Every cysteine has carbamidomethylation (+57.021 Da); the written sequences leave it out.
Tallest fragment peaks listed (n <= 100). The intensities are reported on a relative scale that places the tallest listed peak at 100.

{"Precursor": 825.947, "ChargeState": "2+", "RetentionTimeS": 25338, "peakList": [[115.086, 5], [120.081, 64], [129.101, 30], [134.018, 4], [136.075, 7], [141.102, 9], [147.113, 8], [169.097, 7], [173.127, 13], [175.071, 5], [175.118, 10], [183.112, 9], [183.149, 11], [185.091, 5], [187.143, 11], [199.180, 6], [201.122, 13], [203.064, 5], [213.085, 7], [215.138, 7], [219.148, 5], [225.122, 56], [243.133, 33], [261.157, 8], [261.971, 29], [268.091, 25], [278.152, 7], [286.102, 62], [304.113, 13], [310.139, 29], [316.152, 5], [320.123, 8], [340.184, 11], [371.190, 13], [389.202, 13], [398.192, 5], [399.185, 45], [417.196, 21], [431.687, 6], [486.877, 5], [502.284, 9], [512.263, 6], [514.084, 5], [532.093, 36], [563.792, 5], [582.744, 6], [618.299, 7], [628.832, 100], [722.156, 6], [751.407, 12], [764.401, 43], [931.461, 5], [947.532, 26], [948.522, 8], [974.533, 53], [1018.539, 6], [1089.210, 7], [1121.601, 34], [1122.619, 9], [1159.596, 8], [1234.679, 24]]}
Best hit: N(deam)STIIFPLPIEFMK (prob. 99%)
Molecular formula: C79H123N15O21S; Calculated mass: 1649.8739 Da; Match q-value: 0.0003; From protein: Band 7 domain-containing protein (TRIADDRAFT_63487, B3RKW0); Order taken from the database: N1-S2, P7-L8, P9-F12
Peak annotations:
- F immonium, 120.081
- y1-H2O+, 129.101
- y1+, 147.113
- a2+, 175.071
- b2+, 203.064
- y2+, 278.152
- b3-H2O+, 286.102
- b3+, 304.113
- internal PIE, 340.184
- a4+, 389.202
- b4-H2O+, 399.185
- b4+, 417.196
- b5-H2O+, 512.263
- y6+, 764.401
- y8+, 974.533
- y9+, 1121.601
- y10+, 1234.679

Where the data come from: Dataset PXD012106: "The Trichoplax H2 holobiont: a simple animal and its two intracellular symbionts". The specimen is from Trichoplax sp. H2. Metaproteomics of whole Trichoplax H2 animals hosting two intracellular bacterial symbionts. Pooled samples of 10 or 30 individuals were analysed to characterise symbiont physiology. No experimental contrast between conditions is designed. The sample: material: whole animals. The digestion used trypsin. MS2 spectra: HCD, acquired on Q Exactive.